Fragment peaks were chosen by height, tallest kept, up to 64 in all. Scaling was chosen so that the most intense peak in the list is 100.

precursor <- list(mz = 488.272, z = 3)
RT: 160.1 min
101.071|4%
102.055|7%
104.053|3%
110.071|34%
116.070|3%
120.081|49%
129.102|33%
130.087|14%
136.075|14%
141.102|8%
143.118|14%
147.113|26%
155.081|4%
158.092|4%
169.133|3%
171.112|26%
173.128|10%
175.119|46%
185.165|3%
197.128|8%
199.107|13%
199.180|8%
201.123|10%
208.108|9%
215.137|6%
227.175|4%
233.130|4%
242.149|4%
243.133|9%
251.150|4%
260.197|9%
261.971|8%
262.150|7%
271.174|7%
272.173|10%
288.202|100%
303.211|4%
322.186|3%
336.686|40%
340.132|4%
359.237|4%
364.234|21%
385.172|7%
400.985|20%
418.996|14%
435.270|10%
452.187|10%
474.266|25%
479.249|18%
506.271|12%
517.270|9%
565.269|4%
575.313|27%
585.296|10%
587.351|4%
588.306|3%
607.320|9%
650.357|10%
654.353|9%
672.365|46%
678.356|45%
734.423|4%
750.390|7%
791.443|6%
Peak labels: {"imm(H)": 110.071, "y1-17": 158.092, "internal-PT-28": 171.112, "y1": 175.119, "internal-PT": 199.107, "a2": 199.180, "b2": 227.175, "internal-GAI": 242.149, "internal-LH": 251.150, "y2-17": 271.174, "y2": 288.202, "internal-LHA": 322.186, "y6^2": 336.686, "b3": 364.234, "internal-PTAD": 385.172, "b4": 435.270, "y4": 474.266, "y5": 575.313, "b12^2": 588.306, "b6": 607.320, "a7": 650.357, "y6-18": 654.353, "y6": 672.365, "b7": 678.356, "b8": 791.443}
First choice: LLHAN[+0.9840]GAIPTADLR [near certain]
Modifications: deamidation on N5
Elemental formula: C64H107N19O20
Calculated mass: 1461.7940 Da
Intensity explained: 56%
Cleavages seen: 10 of 13
Observed mass: 1461.794 Da

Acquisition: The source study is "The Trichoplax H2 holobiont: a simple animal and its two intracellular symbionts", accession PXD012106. The sample originates from Trichoplax sp. H2. Sample details: material: whole animals. The proteins had been digested by trypsin. For these measurements the instrument was Q Exactive and fragmentation was done by HCD.